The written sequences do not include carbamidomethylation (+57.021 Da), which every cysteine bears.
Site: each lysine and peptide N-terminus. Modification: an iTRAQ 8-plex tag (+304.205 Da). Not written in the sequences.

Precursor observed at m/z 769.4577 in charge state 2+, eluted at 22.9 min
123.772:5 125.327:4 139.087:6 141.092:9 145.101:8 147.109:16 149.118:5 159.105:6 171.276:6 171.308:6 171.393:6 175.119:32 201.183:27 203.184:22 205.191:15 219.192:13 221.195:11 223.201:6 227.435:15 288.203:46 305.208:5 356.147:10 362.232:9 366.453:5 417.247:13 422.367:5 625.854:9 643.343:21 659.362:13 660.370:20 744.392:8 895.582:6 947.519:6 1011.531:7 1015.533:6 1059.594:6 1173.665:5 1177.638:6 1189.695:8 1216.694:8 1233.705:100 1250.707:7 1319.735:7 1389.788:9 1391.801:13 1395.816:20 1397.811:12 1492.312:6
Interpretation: GKTPEEIR - 99%
PTMs: only the fixed ones
Chemical formula: C53[13C]14H116N18[15N]2O20
Calculated monoisotopic mass: 1536.9085 Da
Matched intensity: 42%
Measured neutral mass: 1536.901 Da
Stretches of unproven order: P4-E5
Matched peaks:
175.119: y(1)
288.203: y(2)
356.147: internal PEE
362.232: b(1)
417.247: y(3)
625.854: b(6)^2
643.343: y(5)
744.392: y(6)
895.582: b(3)
1233.705: b(6)-NH3
1250.707: b(6)

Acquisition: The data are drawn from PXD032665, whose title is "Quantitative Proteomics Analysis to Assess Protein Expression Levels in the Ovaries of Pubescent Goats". Organism(s): Capra hircus. Recorded for this sample: strain: Anhui white goat; material: ovary; itraq mix: prepubertal and pubertal ovaries. Cleavage enzyme: trypsin. Instrument: Q Exactive HF.